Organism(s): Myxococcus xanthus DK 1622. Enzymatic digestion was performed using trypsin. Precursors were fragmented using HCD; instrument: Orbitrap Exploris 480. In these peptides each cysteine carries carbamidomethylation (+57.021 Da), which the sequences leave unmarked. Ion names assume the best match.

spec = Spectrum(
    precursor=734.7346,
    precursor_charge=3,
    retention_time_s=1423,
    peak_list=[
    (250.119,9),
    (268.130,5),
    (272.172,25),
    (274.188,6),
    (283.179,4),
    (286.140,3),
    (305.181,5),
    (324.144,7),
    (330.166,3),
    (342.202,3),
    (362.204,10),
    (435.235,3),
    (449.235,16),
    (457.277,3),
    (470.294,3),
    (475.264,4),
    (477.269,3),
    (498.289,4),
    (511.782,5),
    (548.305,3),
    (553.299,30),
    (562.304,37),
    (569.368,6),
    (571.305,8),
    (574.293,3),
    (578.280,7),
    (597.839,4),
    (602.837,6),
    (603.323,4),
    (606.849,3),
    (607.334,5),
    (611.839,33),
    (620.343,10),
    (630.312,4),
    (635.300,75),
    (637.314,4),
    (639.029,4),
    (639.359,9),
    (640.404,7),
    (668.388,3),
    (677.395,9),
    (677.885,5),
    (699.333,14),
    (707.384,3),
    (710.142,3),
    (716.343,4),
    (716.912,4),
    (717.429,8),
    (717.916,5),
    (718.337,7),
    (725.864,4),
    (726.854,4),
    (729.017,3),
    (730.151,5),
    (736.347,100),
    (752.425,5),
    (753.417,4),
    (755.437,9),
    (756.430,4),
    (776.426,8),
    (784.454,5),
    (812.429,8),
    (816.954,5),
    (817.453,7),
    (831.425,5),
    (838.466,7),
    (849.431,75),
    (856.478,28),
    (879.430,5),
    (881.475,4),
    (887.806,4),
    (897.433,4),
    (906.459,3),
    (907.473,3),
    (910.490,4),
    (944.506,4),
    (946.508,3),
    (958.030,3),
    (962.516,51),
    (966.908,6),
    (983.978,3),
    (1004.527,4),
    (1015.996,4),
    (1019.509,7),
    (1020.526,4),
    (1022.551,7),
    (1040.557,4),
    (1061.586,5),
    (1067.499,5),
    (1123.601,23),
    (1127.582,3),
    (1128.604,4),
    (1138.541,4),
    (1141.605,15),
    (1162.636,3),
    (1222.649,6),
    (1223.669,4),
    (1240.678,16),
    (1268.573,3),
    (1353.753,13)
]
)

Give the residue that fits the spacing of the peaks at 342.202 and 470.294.
Gap of 128.092 observed, consistent with residue mass 128.095 for lysine (K).

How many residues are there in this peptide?
Length: 22 residues.

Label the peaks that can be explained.
y8 736.347, y7 635.300, y9 849.431, y10 962.516, b11-H2O++ 562.304, b12-H2O++ 611.839, b8 856.478, b11-H2O 1123.601, b12 1240.678, y5 449.235, b11 1141.605, b13 1353.753, y4 362.204, b7 755.437, b11++ 571.305, b6 640.404, y6 578.280, y8-H2O 718.337, b8-H2O 838.466, b10-H2O 1022.551, b5 569.368, y11 1061.586, y9-H2O 831.425, y3 305.181, b15++ 784.454, b10-H2O++ 511.782, int. PSTVL 498.289, b10 1040.557, y10-H2O 944.506, b9++ 477.269, b3 342.202, b4 470.294, b13-H2O++ 668.388, y12 1162.636, int. VAD 286.140

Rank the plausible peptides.
IIDKVADTPSTVLITGESGTGK 99%

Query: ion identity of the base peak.
m/z 736.347 corresponds to y8, i.e. the last 8 residues (TGESGTGK), charge 1+.

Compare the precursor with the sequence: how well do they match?
Taking 734.7336 as the calculated m/z, the error equals +1.3 ppm.

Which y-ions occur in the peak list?
y3, y4, y5, y6, y7, y8, y9, y10, y11 and y12.